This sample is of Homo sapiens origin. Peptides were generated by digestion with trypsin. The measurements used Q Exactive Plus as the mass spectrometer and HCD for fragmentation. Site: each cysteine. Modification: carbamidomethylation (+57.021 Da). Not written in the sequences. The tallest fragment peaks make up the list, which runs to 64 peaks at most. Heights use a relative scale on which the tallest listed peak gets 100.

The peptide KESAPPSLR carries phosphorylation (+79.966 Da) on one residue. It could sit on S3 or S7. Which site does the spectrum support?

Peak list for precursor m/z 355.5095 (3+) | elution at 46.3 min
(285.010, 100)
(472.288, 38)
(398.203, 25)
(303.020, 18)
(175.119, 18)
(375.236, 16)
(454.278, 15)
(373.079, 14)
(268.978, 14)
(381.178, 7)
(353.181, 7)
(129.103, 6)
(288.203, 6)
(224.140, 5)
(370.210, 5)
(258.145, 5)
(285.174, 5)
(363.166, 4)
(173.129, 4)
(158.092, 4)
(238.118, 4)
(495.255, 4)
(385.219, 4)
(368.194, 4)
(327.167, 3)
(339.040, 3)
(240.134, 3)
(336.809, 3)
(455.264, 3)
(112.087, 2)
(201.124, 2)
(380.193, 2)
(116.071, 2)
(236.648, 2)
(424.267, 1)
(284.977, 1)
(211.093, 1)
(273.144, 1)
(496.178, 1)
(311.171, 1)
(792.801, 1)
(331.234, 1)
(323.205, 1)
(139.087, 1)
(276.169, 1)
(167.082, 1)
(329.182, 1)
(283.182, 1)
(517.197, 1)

Localization to S3 is in line with y5^2 at 285.174, y3 at 375.236 and y4 at 472.288; localization to S7 is not. Localized to S3: KES[Phospho]APPSLR.

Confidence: 99%
Assigned peaks:
R-17 immonium 112.087
y1-17 158.092
y1 175.119
y4^2 236.648
b2-18 240.134
b2 258.145
y5-18^2 276.169
y5^2 285.174
y2 288.203
b3-98 327.167
internal-APPS 353.181
y3 375.236
b4-98 398.203
y4-18 454.278
y4-17 455.264
y4 472.288
b5-98 495.255
b4 496.178